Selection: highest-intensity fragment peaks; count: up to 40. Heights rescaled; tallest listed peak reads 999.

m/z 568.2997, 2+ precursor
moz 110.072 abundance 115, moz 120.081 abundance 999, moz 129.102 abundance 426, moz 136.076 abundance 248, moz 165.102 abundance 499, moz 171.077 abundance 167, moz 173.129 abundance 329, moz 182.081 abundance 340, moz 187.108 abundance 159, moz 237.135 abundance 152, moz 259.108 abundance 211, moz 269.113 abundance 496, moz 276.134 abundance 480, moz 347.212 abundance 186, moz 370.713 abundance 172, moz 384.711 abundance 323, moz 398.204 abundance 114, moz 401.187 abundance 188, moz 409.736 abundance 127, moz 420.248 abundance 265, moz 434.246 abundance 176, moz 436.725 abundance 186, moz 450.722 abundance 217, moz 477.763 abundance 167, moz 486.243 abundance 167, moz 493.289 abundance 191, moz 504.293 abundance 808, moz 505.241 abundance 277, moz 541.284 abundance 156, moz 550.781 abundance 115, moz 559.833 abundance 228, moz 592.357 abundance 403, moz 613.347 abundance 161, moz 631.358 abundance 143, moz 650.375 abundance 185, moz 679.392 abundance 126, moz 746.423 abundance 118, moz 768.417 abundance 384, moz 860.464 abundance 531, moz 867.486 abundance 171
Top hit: FQNKIHVSY (firm)
Theoretical neutral mass: 1134.5822 Da; Mass error: +2.3 ppm; Explained intensity: 54%; Organism: Homo sapiens; Neutral mass: 1134.585 Da
Marked peaks: H immonium at 110.07 | F immonium at 120.08 | Y immonium at 136.08 | y1 at 182.08 | internal VS at 187.11 | internal HV at 237.14 | b2-NH3 at 259.11 | y2 at 269.11 | b2 at 276.13 | b6++ at 384.71 | b7++ at 434.25 | b8++ at 477.76 | internal NKIH at 493.29 | y4 at 505.24 | b5-H2O at 613.35 | b5 at 631.36 | y6 at 746.42 | b6 at 768.42 | y7 at 860.46 | b7 at 867.49

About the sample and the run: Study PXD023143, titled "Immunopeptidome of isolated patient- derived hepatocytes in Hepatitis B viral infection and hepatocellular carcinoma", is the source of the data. Sample origin: Homo sapiens. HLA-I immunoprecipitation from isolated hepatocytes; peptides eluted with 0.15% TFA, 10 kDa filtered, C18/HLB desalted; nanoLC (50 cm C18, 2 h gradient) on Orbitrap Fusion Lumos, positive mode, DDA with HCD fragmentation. Recorded for this sample: extract: HLA-I bound peptides (immunoprecipitation). Protease: none. Instrument: Orbitrap Fusion Lumos, HCD.